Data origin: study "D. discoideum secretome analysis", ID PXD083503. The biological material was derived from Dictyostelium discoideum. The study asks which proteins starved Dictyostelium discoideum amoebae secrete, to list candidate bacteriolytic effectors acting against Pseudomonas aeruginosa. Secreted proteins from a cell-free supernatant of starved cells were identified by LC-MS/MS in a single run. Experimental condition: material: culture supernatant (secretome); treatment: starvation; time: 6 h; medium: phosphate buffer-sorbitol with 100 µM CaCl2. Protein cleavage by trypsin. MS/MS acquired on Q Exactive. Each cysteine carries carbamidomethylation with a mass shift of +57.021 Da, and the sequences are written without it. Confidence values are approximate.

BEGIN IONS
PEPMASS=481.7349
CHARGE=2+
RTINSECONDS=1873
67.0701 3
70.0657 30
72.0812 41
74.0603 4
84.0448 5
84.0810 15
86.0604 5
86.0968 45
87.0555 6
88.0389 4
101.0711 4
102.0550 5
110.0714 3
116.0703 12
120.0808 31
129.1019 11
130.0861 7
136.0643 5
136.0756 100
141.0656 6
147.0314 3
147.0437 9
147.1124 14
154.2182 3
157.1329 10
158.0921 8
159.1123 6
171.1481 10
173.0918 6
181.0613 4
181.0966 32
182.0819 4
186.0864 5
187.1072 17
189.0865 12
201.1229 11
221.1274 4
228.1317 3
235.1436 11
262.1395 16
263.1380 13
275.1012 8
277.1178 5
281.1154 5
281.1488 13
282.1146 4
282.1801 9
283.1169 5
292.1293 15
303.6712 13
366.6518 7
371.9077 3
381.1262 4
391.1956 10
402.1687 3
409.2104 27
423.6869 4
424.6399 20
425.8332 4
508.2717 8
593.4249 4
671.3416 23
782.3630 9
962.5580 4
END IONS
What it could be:
* YQYVFDK | 99%
Modifications: none; Calculated mass: 961.4545 Da; Mass error: +0.7 ppm; Explained intensity: 50%; Bonds covered: 5 of 6; Protein: EGF-like domain-containing protein (DDB_G0270488, Q55E77); Species: Dictyostelium discoideum
Fragment ions: 147.1124 y1+ +K | 262.1395 y2+ +D | 409.2104 y3+ +F | 508.2717 y4+ +V | 671.3416 y5+ +Y | 292.1293 b2+ +YQ | 129.1019 y1-H2O+ | 130.0861 y1-NH3+ | 391.1956 y3-H2O+ | 782.3630 y6-NH3+ | 275.1012 b2-NH3+ | 235.1436 int. YV-CO | 263.1380 int. YV | 72.0812 Imm-V | 84.0448 Imm-Q-NH3 | 84.0810 Imm-K-NH3 | 88.0389 Imm-D | 101.0711 Imm-Q | 120.0808 Imm-F | 136.0756 Imm-Y